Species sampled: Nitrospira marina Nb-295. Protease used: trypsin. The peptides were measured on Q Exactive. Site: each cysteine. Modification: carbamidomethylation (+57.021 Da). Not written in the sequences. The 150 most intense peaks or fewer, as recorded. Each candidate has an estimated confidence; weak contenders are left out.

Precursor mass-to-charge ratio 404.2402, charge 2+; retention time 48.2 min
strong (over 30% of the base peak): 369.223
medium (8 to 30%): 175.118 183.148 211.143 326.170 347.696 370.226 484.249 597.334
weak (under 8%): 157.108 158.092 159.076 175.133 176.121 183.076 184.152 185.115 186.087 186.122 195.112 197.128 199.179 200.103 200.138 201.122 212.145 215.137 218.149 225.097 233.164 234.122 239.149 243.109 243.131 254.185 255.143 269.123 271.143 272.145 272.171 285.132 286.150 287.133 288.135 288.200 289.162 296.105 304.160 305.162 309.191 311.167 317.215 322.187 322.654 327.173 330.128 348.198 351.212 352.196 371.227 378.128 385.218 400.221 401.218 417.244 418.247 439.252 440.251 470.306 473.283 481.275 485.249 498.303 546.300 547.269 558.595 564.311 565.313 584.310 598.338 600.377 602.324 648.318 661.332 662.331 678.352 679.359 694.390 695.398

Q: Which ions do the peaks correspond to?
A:
ion	m/z
y1-H2O	157.108
y1-NH3	158.092
y1	175.118
y1 isotope	176.121
internal IP-CO	183.148
internal IP-CO isotope	184.152
internal PP	195.112
a2	201.122
internal IP	211.143
internal IP isotope	212.145
y2-NH3	255.143
y2	272.171
b3	326.170
b3 isotope	327.173
y3-H2O	351.212
y3-NH3	352.196
y3	369.223
y3 isotope	370.226
y3 2nd isotope	371.227
b4	439.252
b4 isotope	440.251

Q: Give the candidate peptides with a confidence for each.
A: DIPLPPR
Est. probability: 85%
Other contenders: none

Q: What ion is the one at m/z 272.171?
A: The peak at m/z 272.171 is assigned to y2, which represents the last 2 residues (PR), charge 1+.

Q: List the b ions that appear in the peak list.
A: b3 and b4.

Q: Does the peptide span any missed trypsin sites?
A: Zero.

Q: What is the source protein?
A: Polymerase nucleotidyl transferase domain-containing protein (NIDE2205, D8PFB2, Nitrospira defluvii), residues 260 to 266.